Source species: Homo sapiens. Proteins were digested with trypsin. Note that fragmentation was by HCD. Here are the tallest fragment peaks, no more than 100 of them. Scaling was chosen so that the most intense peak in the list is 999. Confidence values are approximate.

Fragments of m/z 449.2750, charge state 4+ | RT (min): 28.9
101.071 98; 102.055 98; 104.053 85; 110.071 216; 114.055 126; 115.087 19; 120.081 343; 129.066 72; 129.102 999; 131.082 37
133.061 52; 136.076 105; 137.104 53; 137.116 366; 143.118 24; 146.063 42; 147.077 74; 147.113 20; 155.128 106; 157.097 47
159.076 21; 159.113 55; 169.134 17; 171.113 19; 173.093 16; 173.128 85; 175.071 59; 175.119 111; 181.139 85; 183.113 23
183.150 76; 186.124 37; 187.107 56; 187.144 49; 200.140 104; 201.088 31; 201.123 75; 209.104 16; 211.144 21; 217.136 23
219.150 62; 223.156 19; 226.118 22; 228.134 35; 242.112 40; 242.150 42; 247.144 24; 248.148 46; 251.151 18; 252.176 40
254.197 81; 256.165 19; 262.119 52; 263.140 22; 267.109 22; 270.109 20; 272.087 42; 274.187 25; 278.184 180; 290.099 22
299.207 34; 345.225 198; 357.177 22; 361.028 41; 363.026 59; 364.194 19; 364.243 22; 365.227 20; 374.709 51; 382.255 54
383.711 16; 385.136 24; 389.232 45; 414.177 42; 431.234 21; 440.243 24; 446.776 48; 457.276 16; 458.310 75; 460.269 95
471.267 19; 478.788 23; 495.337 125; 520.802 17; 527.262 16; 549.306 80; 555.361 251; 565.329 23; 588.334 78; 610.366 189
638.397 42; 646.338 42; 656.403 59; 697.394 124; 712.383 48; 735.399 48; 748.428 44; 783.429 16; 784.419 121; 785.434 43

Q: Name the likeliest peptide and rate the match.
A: AKVFEHIGKKTPIAVR
Confidence in the match: confident, 99%
Other possibilities: none in contention

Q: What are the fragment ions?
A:
m/z 175.119: y_1+
m/z 274.187: y_2+
m/z 345.225: y_3+
m/z 458.310: y_4+
m/z 555.361: y_5+
m/z 278.184: y_5++
m/z 656.403: y_6+
m/z 748.428: y_13++
m/z 200.140: b_2+
m/z 299.207: b_3+
m/z 712.383: b_6+
m/z 638.397: y_6-H2O+
m/z 183.113: b_2-NH3+
m/z 414.177: int(FEH)
m/z 527.262: int(FEHI)
m/z 102.055: imm. E
m/z 110.071: imm. H
m/z 120.081: imm. F

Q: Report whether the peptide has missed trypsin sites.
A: It contains 3, located after K2, K9 and K10.

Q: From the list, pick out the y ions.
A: y1, y2, y3, y4, y5, y6 and y13.

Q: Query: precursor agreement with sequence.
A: Error +1.8 ppm vs. calculated m/z 449.2742.

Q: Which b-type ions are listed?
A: b2, b3 and b6.